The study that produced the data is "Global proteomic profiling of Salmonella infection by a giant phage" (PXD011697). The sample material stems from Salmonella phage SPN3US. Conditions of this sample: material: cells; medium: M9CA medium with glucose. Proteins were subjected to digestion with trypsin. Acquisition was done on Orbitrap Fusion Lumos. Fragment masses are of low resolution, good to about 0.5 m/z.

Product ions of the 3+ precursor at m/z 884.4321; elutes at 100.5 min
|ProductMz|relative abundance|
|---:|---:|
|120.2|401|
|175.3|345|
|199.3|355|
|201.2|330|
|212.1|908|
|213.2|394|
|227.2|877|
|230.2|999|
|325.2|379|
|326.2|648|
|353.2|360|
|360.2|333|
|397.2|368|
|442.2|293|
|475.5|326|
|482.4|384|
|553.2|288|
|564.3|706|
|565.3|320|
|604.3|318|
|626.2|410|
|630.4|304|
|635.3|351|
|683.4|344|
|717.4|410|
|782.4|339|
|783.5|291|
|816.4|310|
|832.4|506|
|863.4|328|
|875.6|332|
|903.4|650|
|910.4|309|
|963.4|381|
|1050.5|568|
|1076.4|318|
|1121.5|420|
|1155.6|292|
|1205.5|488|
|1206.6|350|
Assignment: Q(deam)LQAEIVVSLVDSQTEGAM(ox)APYER 0.20; or QLQAEIVVSLVDSQ(deam)TEGAM(ox)APYER 0.15
Too few site-determining ions to place the modification firmly.
Neutral mass: 2650.274 Da
Peak annotations (first sequence):
175.3 → y1
353.2 → b3-18
442.2 → b4
553.2 → b5-18
564.3 → y4
565.3 → y4 iso1
635.3 → y5
683.4 → b13-18^2
782.4 → y6
910.4 → y8
1205.5 → y22^2